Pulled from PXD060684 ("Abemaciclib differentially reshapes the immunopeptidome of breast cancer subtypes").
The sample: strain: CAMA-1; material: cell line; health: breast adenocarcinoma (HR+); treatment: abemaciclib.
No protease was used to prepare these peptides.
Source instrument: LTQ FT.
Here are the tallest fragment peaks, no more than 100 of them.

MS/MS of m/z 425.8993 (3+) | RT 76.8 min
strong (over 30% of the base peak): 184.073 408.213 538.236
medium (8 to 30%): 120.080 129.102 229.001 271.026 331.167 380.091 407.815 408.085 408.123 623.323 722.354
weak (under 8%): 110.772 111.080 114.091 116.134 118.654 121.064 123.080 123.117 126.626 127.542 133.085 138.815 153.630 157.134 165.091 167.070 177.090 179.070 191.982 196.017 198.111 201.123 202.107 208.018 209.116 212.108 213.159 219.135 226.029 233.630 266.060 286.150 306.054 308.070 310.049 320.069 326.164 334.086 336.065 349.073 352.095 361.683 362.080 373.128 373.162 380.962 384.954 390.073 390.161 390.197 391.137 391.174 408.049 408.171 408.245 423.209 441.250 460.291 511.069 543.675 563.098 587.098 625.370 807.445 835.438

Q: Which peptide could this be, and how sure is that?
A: REHDIAIKFF (secure)

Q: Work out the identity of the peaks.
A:
ion	m/z
F immonium	120.080
b3²⁺	212.108
b2	286.150
b5²⁺	326.164
b6²⁺	361.683
b3	423.209
y3	441.250
internal AIKF	460.291
b4	538.236
y5	625.370
b6	722.354
a7	807.445
b7	835.438

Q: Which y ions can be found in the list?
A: y3 and y5.

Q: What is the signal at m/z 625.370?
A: m/z: 625.370 | Ion: y5 | Description: the last 5 residues (AIKFF), charge 1+

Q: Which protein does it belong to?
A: Cell division cycle protein 27 homolog (CDC27, P30260), residues 581 to 590.

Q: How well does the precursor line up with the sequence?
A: Expected m/z 425.8997; deviation -0.8 ppm.